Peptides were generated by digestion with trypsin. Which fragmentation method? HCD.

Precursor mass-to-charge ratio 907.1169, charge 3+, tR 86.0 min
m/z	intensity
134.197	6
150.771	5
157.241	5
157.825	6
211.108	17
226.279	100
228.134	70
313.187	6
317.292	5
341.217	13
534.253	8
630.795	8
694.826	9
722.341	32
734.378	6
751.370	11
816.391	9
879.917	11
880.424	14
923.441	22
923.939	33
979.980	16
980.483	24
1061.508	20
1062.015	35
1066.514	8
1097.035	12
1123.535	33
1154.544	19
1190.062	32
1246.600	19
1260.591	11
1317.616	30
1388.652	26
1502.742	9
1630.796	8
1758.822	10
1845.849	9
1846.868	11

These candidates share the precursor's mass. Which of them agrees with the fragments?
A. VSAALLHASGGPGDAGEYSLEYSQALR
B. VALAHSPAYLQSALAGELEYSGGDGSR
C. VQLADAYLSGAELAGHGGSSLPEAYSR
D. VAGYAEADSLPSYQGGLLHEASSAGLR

C fits best.

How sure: 99%
Matched peaks:
b2-NH3 211.108
b2 228.134
int. QLA 313.187
b3 341.217
y12^2 630.795
y14^2 694.826
y6 722.341
y15^2 751.370
y18^2 879.917
y18^2 isotope 880.424
y19^2 923.441
y19^2 isotope 923.939
y20^2 979.980
y20^2 isotope 980.483
y21^2 1061.508
y21^2 isotope 1062.015
y10 1066.514
y22^2 1097.035
y11 1123.535
y23^2 1154.544
y24^2 1190.062
y25^2 1246.600
y12 1260.591
y13 1317.616
y14 1388.652
y16 1630.796
y18 1758.822
y19 1845.849